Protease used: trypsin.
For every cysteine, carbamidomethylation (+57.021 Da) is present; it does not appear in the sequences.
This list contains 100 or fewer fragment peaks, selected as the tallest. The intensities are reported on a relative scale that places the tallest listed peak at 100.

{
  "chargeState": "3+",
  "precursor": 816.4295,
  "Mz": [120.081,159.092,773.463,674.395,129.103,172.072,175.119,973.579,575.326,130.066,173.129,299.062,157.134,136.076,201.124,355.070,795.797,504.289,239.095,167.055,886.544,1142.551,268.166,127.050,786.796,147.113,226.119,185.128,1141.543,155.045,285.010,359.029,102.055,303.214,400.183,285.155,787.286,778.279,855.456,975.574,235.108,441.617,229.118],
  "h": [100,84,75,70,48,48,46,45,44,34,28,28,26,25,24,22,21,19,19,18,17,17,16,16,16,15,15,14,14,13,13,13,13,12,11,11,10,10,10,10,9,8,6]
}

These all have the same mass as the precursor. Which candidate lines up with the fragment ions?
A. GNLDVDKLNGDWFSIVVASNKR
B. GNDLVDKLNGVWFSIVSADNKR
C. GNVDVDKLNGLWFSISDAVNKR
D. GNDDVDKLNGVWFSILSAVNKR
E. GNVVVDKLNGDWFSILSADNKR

A. Per candidate, the matched b and y ions number 13 for A, 5 for B, 3 for C, 4 for D and 3 for E.

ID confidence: 0.99
What each peak is: 120.081 -> imm. F; 155.045 -> b2-NH3; 159.092 -> imm. W; 172.072 -> b2; 173.129 -> int(SI-CO); 175.119 -> y1; 201.124 -> int(SI); 229.118 -> int(LD); 235.108 -> int(FS); 285.155 -> b3; 303.214 -> y2; 400.183 -> b4; 504.289 -> y4; 575.326 -> y5; 674.395 -> y6; 773.463 -> y7; 855.456 -> b8; 886.544 -> y8; 973.579 -> y9; 1141.543 -> b11; 1142.551 -> b11 isotope